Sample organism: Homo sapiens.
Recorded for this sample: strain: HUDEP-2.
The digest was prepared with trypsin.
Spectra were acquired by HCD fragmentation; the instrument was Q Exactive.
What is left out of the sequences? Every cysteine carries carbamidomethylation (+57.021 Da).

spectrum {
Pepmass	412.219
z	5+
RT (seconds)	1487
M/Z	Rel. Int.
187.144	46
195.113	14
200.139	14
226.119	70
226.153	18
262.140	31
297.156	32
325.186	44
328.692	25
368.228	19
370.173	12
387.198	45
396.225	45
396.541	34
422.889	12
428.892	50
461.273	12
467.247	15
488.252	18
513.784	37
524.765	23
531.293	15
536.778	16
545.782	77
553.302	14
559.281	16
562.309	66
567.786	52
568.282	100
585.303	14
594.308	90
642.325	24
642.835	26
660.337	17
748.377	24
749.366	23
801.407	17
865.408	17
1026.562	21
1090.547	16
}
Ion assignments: {"y2 +DK": 262.140, "y4 +AK": 461.273, "y7 +EQM(+15.99)": 865.408, "y9 +PK": 1090.547, "y9++": 545.782, "y10++ +P": 594.308, "y10+++": 396.541, "y11++ +P": 642.835, "y11+++": 428.892, "b3 +APQ": 297.156, "b4 +V": 396.225, "b6 +YT": 660.337, "y7-CH4SO": 801.407, "y8-H2O++": 488.252, "y9-CH4SO": 1026.562, "y9-CH4SO++": 513.784, "y9-H2O++": 536.778, "y10-CH4SO++": 562.309, "y10-H2O++": 585.303, "b6-H2O": 642.325, "a4": 368.228, "internal PP": 195.113, "internal AK": 200.139, "internal PQ": 226.119, "internal PK": 226.153, "internal PQV": 325.186}
Match: APQVYTIPPPKEQM(+15.99)AKDK
Reliability: almost certain
Molecular formula: C92H149N23O28S
Intensity explained: 66%
Bonds covered: 9 of 17
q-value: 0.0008
Measured neutral mass: 2056.059 Da
Stretches of unproven order: A1-Q3, Y5-T6, P10-K11, E12-M14, A15-K16, D17-K18